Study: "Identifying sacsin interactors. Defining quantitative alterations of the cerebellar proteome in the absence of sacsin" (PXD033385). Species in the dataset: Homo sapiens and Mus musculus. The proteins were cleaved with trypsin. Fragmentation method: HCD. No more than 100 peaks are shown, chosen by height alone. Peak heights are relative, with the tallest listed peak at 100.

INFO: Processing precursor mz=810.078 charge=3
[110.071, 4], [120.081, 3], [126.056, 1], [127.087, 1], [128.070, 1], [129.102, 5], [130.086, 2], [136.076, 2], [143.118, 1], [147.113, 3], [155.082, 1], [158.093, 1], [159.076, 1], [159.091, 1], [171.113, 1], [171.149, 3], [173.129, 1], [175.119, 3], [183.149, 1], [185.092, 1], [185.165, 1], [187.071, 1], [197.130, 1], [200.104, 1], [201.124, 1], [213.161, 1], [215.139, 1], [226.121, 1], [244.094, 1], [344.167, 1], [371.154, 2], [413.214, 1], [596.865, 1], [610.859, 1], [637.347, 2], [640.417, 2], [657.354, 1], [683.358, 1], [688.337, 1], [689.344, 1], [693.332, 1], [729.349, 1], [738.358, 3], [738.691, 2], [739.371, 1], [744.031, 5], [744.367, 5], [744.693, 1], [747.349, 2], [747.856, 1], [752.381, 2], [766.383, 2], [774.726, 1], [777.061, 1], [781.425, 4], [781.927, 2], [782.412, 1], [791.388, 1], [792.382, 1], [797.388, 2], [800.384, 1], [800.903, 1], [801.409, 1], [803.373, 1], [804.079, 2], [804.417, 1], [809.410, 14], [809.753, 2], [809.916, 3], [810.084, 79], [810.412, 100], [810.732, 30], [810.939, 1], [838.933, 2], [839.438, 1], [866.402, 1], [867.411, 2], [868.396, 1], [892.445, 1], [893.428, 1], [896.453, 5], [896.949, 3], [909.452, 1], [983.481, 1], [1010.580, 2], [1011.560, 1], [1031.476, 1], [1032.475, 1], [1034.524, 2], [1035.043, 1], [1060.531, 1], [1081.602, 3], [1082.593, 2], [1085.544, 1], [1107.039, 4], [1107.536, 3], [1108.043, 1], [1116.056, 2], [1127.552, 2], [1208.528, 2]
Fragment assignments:
ion	m/z
y1 +R	175.119
y4 +YLW	637.347
y5 +D	752.381
y6 +N(deam)	867.411
y9 +PED	1208.528
y11(2+) +RE	747.349
y13(2+) +IE	868.396
y17(3+)	744.031
y18(3+) +V	777.061
b10(2+)	610.859
b13(2+) +PED	781.425
b14(2+) +N(deam)	838.933
b15(2+) +D	896.453
b17(2+) +YL	1034.524
b18(2+) +W	1127.552
y1-17	158.093
y2-17	344.167
y17-17(2+)	1107.039
a2	171.149
precursor-18(3+)	804.079
precursor(3+)	810.084
imm(Y)	136.076
imm(W)	159.091
y17(3+) 13C	744.367
y11(2+) 13C	747.856
b13(2+) 13C	781.927
precursor-18(3+) 13C	804.417
precursor(3+) 13C	810.412
b14(2+) 13C	839.438
b15(2+) 13C	896.949
y17-17(2+) 13C	1107.536
y17-17(2+) 13C2	1108.043
Peptide call: VVPQIRIEREPEDN(deam)DYLWR (confidence 90%)
PTMs: deamidation on N14
Formula: C108H166N30O34
Matched intensity: 64%
Protein match: Anion exchange protein (Slc4a4, E9Q8N8)
Protein positions: 1068-1086
Organism: Mus musculus